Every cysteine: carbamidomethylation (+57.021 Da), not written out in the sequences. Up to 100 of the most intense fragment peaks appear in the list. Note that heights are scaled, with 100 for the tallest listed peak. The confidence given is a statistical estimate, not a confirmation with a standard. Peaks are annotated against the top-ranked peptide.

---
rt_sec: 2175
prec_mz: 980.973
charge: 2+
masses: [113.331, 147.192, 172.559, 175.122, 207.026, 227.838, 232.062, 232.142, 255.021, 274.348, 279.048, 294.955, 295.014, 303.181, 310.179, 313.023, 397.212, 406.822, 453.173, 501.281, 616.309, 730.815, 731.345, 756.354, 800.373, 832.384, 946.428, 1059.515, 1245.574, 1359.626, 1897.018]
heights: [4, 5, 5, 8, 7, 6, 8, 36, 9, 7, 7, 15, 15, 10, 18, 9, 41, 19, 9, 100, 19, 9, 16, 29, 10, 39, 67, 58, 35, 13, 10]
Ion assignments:
y1 +R: 175.122
y2 +G: 232.142
y3 +A: 303.181
y5 +PT: 501.281
y6 +D: 616.309
y7 +D: 731.345
y8 +T: 832.384
y9 +N: 946.428
y10 +L: 1059.515
y12 +GE: 1245.574
y13 +N: 1359.626
b3-NH3: 310.179
b4-NH3: 397.212
b8-NH3: 756.354
Suggested sequence: QVVSSTNGELNTDDPTAGR
Certainty: firm, 99%
Runners-up: none found
Molecular formula: C78H129N25O34; Share of listed intensity explained: 76%; Source protein: Casein kinase I isoform gamma-3 (CSNK1G3, Q9Y6M4); Residues: 394-412; Species: Homo sapiens

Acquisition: The sample under study is from Homo sapiens. The experiment used HCD for fragmentation.